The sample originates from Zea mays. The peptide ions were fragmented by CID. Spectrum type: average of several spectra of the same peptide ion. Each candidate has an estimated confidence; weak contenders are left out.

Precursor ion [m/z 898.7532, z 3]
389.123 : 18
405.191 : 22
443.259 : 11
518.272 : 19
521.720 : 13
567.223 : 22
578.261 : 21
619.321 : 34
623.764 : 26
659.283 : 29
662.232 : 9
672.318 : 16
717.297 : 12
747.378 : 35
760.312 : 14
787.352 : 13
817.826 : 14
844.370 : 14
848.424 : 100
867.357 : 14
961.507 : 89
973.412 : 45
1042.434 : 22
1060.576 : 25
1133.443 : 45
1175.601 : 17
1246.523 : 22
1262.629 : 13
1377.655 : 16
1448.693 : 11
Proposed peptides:
- VPVFN[+0.9840]GGDGEC[+57.0215]IADSDVITQTIEEK, probability 98%
Mods: deamidation on N5 and carbamidomethylation on C11
Calculated monoisotopic mass: 2693.2378 Da
Share of listed intensity explained: 72%
Cleavages seen: 16 of 24
Residues the ladder does not order: V1-F4, N5-D8, E23-K25
Assigned peaks: 848.424 [y7] | 961.507 [y8] | 1133.443 [b11] | 973.412 [b10] | 747.378 [y6] | 619.321 [y5] | 1060.576 [y9] | 405.191 [y3] | 1246.523 [b12] | 518.272 [y4] | 389.123 [internal ADSD] | 1175.601 [y10] | 1377.655 [y12] | 844.370 [b9] | 787.352 [b8] | 1262.629 [y11] | 1448.693 [y13] | 443.259 [b4]